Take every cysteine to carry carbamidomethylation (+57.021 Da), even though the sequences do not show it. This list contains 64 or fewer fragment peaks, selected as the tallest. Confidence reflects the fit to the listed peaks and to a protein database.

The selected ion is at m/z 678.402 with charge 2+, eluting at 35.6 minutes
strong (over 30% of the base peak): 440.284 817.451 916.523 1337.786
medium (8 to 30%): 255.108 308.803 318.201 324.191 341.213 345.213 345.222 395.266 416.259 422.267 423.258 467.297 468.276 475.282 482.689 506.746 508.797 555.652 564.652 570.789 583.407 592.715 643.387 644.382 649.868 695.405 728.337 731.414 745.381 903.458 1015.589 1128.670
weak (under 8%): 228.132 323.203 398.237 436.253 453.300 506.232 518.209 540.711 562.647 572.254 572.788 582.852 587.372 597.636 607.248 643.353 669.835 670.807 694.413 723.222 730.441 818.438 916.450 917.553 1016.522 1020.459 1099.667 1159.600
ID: QVLVVSSGAVALGR
Confidence: secure, 99%
Mods: none
Elemental formula: C59H106N18O18
Explained intensity: 42%
Bonds covered: 7 of 13
Protein: Glutamate 5-kinase (proB, B8GYI6)
Residues the ladder does not order: Q1-V2, G8-V10, L12-R14
Assignments: 228.132 [b2] | 323.203 [b3-H2O] | 324.191 [b3-NH3] | 341.213 [b3] | 345.222 [y3] | 416.259 [y4] | 423.258 [b4-NH3] | 440.284 [b4] | 643.387 [y7] | 695.405 [b7-H2O] | 817.451 [y9] | 916.523 [y10] | 1015.589 [y11] | 1128.670 [y12]

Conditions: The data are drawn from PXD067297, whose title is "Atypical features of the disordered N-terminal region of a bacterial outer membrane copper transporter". Origin (species): Caulobacter vibrioides NA1000. Sample conditions: strain: NA1000; medium: PYE. For digestion, trypsin was used. Analysis was carried out on timsTOF Pro.